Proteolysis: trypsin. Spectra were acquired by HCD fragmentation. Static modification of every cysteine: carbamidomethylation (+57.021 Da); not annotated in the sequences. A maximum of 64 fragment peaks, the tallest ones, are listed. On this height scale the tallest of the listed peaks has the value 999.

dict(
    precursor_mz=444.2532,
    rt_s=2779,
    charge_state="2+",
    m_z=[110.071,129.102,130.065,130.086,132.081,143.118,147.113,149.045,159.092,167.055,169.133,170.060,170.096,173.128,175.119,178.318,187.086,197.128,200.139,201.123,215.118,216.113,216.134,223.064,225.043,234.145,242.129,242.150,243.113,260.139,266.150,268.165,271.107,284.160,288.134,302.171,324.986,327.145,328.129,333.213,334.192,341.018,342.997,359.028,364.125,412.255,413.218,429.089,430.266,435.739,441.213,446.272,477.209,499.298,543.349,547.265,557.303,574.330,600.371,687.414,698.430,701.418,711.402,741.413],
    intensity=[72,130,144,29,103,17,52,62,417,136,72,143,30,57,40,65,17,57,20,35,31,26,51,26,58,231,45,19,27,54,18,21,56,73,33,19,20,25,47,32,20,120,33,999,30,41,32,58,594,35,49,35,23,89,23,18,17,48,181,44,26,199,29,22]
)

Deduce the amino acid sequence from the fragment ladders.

Precursor m/z 444.2532, charge 2+, neutral mass 886.492 Da.

y series, C-terminal end first, starting from the mass of water plus a proton (19.018):
y1 147.113: +128.095 = K
y2 234.145: +87.032 = S
y3 333.213: +99.068 = V
y4 430.266: +97.053 = P
y5 543.349: +113.083 = L/I
y6 600.371: +57.022 = G
y7 701.418: +101.047 = T
From the end of the y ladder to the whole peptide (MH+): 186.08 = W

The matching sequence is WTGIPVSK, which has a calculated mass of 886.491 Da. These steps cannot tell L from I.

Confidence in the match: 0.99
Fragment ions: y1 147.11, y2 234.15, y3 333.21, y4 430.27, y5 543.35, y6 600.37, y7 701.42, b2 288.13, y1-H2O 129.10, y1-NH3 130.09, y2-H2O 216.13, y4-H2O 412.26, b3-H2O 327.15, a2 260.14, parent-NH3(2+) 435.74, int PVS-H2O 266.15, int GIP 268.17, int PVS 284.16, Imm-W 159.09